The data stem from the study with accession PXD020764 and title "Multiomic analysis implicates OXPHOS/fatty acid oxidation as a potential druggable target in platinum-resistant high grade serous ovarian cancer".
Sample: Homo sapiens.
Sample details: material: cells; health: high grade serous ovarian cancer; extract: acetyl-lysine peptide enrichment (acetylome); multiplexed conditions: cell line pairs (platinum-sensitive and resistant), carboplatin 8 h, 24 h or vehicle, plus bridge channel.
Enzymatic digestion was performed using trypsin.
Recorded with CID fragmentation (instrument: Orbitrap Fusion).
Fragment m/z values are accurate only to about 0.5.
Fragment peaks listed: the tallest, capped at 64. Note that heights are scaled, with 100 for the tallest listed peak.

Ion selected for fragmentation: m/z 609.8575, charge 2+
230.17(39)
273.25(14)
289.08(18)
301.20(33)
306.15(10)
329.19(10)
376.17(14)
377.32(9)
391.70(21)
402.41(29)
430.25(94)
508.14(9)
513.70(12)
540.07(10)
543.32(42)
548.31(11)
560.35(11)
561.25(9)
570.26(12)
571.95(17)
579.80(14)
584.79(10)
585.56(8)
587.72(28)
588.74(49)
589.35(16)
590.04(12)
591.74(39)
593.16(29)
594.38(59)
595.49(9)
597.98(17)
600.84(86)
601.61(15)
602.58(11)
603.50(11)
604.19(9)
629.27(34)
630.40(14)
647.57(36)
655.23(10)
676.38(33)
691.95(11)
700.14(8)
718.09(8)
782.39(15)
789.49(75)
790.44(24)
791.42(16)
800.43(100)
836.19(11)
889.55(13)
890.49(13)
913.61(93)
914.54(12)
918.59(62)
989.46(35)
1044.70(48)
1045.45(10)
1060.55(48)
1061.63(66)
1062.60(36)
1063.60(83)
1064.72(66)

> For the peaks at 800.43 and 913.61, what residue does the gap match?
The observed gap, 113.18, agrees with the residue mass of leucine or isoleucine (L/I), 113.08.

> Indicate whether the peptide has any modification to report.
Yes - a TMT 6/10/11-plex tag on the N-terminus and acetylation on K5.

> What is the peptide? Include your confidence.
[+229.1629]-AEISK[+42.0106]IMR - 99%

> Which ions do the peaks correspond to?
  273.25 a1
  301.20 b1
  306.15 y2
  430.25 b2
  543.32 b3
  589.35 y4
  600.84 p-H2O++
  676.38 y5
  782.39 b5-H2O
  789.49 y6
  790.44 y6 isotope
  800.43 b5
  913.61 b6
  914.54 b6 isotope
  918.59 y7
  1044.70 b7

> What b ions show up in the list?
b1, b2, b3, b5, b6 and b7.

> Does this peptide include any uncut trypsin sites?
No, none.